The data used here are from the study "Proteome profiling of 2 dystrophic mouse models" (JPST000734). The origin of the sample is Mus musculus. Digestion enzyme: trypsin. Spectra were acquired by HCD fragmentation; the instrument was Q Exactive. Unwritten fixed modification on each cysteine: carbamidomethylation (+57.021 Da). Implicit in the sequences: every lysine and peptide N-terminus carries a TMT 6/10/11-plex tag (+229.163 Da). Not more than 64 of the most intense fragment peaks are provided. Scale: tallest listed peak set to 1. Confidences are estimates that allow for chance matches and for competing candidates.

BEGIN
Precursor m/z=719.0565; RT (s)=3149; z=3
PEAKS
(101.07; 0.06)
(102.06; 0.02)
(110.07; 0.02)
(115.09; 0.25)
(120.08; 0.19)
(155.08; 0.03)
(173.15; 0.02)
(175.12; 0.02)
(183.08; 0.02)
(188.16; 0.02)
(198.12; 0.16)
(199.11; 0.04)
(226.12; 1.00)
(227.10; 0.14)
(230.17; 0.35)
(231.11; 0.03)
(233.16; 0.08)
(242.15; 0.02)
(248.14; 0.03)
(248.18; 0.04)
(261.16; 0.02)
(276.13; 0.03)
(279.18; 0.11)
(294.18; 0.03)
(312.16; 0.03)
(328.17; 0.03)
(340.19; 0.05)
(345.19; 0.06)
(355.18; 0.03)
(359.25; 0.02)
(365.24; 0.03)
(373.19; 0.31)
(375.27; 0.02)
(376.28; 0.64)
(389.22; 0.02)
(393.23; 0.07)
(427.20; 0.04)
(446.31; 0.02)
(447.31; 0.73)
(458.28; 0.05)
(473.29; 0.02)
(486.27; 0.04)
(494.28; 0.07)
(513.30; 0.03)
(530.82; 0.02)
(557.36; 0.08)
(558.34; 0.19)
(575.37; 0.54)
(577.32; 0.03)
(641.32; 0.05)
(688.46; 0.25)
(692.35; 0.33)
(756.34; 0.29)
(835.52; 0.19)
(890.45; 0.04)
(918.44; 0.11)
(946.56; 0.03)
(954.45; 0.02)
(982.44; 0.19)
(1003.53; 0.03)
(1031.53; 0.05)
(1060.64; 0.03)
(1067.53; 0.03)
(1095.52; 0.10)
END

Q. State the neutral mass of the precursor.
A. The calculation (m/z − 1.00728) × 3 returns 2154.148 Da.

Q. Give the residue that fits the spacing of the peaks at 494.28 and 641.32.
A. Peak-to-peak difference 147.04; matches methionine (M) with oxidation, residue mass 147.04.

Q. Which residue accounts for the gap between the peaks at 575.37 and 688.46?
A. Delta = 113.09; match: leucine or isoleucine (L/I) (residue mass 113.08).

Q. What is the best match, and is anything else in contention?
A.
- YTM(ox)DPELPQFIQAK: 0.99

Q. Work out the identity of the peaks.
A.
* 101.07 = Imm-Q
* 102.06 = Imm-E
* 120.08 = Imm-F
* 198.12 = int. PQ-CO
* 199.11 = int. PE-CO
* 226.12 = int. PQ
* 227.10 = int. PE
* 230.17 = whole tag
* 233.16 = int. FI-CO
* 242.15 = int. IQ
* 248.14 = int. QF-CO
* 261.16 = int. FI
* 276.13 = int. QF
* 340.19 = int. PEL
* 359.25 = y1-NH3
* 365.24 = a1
* 373.19 = int. PQF
* 376.28 = y1
* 389.22 = int. QFI
* 393.23 = b1
* 447.31 = y2
* 486.27 = int. LPQF
* 494.28 = b2
* 530.82 = y7++
* 557.36 = y3-H2O
* 558.34 = y3-NH3
* 575.37 = y3
* 577.32 = b3-CH4SO
* 641.32 = b3
* 688.46 = y4
* 692.35 = b4-CH4SO
* 756.34 = b4
* 835.52 = y5
* 918.44 = b6-CH4SO
* 946.56 = y6-NH3
* 954.45 = a6
* 982.44 = b6
* 1031.53 = b7-CH4SO
* 1060.64 = y7
* 1067.53 = a7
* 1095.52 = b7

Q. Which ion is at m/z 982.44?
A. You are looking at b6 at m/z 982.44, which corresponds to the first 6 residues (YTMDPE), charge 1+.